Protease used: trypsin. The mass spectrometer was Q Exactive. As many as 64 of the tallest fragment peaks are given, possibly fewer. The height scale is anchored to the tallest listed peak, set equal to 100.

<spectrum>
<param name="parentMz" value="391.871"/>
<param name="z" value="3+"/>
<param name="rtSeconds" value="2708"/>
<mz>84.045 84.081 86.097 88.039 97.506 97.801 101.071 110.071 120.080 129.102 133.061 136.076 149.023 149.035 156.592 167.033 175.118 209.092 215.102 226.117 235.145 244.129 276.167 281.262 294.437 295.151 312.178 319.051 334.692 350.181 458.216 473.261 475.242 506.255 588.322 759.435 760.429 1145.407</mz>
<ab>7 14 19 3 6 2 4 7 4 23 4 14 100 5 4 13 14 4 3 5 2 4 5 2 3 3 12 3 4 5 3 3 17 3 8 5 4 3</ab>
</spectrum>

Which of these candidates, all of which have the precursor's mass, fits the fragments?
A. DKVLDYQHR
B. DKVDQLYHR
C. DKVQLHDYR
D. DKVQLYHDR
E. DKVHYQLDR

B; DKVDQLYHR. For the b and y ions, the match counts are 4 for A, 8 for B, 2 for C, 2 for D and 2 for E.

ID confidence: 0.98
What each peak is:
Imm-Q-NH3 84.045
Imm-K-NH3 84.081
Imm-L/I 86.097
a(1) 88.039
Imm-Q 101.071
Imm-H 110.071
Imm-Y 136.076
y(2)++ 156.592
y(1) 175.118
b(2)-H2O 226.117
b(2) 244.129
y(2)-NH3 295.151
y(2) 312.178
b(6)++ 350.181
b(4) 458.216
y(3) 475.242
y(4) 588.322